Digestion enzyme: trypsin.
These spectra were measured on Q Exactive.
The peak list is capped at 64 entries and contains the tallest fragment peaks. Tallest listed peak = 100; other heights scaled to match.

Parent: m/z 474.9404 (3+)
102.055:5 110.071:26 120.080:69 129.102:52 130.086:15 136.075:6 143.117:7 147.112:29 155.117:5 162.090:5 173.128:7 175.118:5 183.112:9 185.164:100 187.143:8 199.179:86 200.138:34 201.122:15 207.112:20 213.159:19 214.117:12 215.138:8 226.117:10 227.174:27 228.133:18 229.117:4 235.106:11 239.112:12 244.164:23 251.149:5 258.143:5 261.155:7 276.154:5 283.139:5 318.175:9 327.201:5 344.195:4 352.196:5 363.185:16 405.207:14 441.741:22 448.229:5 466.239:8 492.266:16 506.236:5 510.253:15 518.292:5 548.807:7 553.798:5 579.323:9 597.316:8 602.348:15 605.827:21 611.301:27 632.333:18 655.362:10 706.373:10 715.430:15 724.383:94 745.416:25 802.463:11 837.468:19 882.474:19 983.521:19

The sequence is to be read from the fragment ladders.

Precursor (3+) at m/z 474.9404: neutral mass 1421.799 Da.

y ladder from the C-terminus, baseline water + proton = 19.018:
y1 147.112: +128.094 = K
y2 261.155: +114.043 = N
y3 318.175: +57.020 = G
y4 405.207: +87.032 = S
y5 518.292: +113.085 = L/I
y6 632.333: +114.041 = N
y7 745.416: +113.083 = L/I
y8 882.474: +137.058 = H
y9 983.521: +101.047 = T
End of the y ladder to MH+: 439.29 = a gap (residues unknown)

The b series is read from the N-terminus and starts from a proton (1.007):
b2 213.159: +212.152 = possibly L/I + V (order not shown)
b3 327.201: +114.042 = N

Between the cleavages of b 327.201 and y 983.521, by the precursor mass: 113.09 = L/I

Sequence with mass gaps: [212.152]NLTHLNLSGNK. Each L may be isoleucine.

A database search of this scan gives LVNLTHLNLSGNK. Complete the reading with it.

LV accounts for the 212.152 gap (calc. 212.152).
Total: 1421.799 Da calculated, 1421.799 Da from the precursor.

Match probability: 99%
Peak annotations: 110.071 (imm(H)), 129.102 (y1-H2O), 130.086 (y1-NH3), 147.112 (y1), 185.164 (a2), 213.159 (b2), 258.143 (int(LSG)), 261.155 (y2), 318.175 (y3), 327.201 (b3), 352.196 (int(LTH)), 405.207 (y4), 441.741 (y8 2+), 466.239 (int(NLTH)), 492.266 (y9 2+), 518.292 (y5), 548.807 (y10 2+), 597.316 (y11-NH3 2+), 605.827 (y11 2+), 632.333 (y6), 655.362 (y12 2+), 745.416 (y7), 882.474 (y8), 983.521 (y9)